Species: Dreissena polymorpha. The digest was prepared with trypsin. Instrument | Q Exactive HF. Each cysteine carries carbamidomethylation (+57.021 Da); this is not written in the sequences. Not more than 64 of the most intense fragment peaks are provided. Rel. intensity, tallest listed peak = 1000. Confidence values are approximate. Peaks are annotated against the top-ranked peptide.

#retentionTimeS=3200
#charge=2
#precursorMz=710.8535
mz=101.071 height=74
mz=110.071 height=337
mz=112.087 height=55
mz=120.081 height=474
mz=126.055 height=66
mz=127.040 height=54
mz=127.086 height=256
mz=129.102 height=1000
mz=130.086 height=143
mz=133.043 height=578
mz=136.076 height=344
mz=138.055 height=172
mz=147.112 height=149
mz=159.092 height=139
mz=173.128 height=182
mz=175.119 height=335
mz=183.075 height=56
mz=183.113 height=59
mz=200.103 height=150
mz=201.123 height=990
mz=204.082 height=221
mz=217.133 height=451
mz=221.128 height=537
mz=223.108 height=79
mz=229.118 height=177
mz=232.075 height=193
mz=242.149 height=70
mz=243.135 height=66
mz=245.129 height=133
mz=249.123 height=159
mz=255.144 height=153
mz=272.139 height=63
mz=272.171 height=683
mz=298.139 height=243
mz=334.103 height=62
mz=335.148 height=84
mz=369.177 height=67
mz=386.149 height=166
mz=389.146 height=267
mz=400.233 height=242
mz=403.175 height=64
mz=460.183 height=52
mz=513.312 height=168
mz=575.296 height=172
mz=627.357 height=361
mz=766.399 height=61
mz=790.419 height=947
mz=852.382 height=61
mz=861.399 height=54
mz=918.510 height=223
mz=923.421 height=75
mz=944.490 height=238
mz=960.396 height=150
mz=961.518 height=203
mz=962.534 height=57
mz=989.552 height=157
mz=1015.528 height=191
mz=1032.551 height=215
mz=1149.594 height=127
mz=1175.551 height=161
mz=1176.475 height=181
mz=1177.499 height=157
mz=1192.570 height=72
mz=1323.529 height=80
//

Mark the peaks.
175.119: y1 +R
272.171: y2 +P
400.233: y3 +Q
513.312: y4 +L
627.357: y5 +N
790.419: y6 +Y
961.518: y7 +K[Carbamyl]
1032.551: y8 +A
1192.570: y9 +C
229.118: b2 +DI
389.146: b3 +C
460.183: b4 +A
255.144: y2-17
944.490: y7-17
1015.528: y8-17
1175.551: y9-17
201.123: a2
232.075: CA internal
242.149: LQ internal
403.175: CAK[Carbamyl] internal
101.071: immonium Q
112.087: immonium R-17
133.043: immonium C(cam)
136.076: immonium Y

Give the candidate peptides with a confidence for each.
DICAK[Carbamyl]YNLQPR
Match probability: 90%

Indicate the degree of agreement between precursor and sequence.
Using the theoretical m/z of 710.8537, one obtains an error of -0.3 ppm.